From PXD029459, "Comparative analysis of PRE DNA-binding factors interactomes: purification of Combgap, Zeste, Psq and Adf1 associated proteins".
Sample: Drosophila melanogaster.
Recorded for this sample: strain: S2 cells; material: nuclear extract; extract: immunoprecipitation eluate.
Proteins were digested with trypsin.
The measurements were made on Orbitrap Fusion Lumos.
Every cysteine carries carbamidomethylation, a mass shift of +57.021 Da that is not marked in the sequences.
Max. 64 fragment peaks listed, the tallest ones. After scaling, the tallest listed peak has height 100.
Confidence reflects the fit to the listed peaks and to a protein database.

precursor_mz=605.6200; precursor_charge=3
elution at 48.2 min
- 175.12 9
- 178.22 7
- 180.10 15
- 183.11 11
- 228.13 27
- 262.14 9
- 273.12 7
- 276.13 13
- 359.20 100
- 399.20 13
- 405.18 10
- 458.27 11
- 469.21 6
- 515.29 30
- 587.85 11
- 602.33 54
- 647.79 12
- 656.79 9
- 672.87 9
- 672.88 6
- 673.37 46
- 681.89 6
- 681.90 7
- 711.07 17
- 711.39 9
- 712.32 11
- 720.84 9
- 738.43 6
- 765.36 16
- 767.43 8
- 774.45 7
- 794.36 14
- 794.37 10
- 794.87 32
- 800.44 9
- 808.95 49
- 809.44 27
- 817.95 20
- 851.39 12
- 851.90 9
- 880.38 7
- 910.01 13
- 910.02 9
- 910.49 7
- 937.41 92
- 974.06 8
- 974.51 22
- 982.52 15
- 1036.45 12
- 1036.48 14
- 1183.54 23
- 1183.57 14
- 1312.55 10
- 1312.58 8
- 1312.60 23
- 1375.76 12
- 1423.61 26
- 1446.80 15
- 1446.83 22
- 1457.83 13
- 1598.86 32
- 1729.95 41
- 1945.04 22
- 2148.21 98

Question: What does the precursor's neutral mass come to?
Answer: From (m/z − 1.00728) × 3 we get 1813.838 Da.

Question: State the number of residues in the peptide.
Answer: 16 residues.

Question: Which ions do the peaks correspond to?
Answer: 937.41 (y9), 228.13 (b2), 1423.61 (y13-NH3), 1183.54 (y11), 765.36 (y7), 1036.48 (y10), 399.20 (y3), 851.39 (y15++), 647.79 (y12-H2O++), 712.32 (y13-NH3++), 794.37 (y14++), 405.18 (int(FQE)), 262.14 (y2), 720.84 (y13++), 656.79 (y12++), 1312.58 (y12), 880.38 (y8), 469.21 (y9++)

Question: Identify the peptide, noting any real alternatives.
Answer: INFQEFVGDAASHHDK (high)

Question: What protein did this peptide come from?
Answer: Reticulocalbin-3 (CG9112, Q7K1W8), residues 235 to 250.

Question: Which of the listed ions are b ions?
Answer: b2.

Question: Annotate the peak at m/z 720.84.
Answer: Peak m/z 720.84 -> y13++: the last 13 residues (QEFVGDAASHHDK), charge 2+.

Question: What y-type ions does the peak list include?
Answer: y2, y3, y7, y8, y9, y10, y11, y12, y13, y14 and y15.